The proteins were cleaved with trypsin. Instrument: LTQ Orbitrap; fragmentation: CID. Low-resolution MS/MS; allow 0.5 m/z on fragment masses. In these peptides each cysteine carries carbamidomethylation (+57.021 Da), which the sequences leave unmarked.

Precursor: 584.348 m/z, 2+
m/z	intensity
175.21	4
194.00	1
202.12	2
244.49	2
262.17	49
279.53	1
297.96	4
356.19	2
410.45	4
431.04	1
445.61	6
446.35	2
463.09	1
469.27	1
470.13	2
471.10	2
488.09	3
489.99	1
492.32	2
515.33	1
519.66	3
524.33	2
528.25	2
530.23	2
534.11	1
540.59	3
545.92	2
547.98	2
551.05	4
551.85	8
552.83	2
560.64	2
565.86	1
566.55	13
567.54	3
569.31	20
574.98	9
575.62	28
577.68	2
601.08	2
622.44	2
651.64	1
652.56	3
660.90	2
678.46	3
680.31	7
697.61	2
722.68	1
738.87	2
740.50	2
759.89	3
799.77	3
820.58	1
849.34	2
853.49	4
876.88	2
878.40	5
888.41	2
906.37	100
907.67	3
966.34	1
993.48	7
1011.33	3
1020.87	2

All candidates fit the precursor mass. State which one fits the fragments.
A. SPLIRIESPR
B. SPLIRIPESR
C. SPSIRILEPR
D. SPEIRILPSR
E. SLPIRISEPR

Answer: B
Count the b and y ions that match: 9 for A, 11 for B, 4 for C, 6 for D and 8 for E.

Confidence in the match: 99%
Ion assignments: 906.37 = b(8) | 262.17 = y(2) | 574.98 = precursor-H2O++ | 993.48 = b(9) | 680.31 = b(6) | 878.40 = a(8) | 175.21 = y(1) | 853.49 = y(7)-NH3 | 297.96 = b(3) | 488.09 = y(4) | 888.41 = b(8)-H2O | 492.32 = y(8)++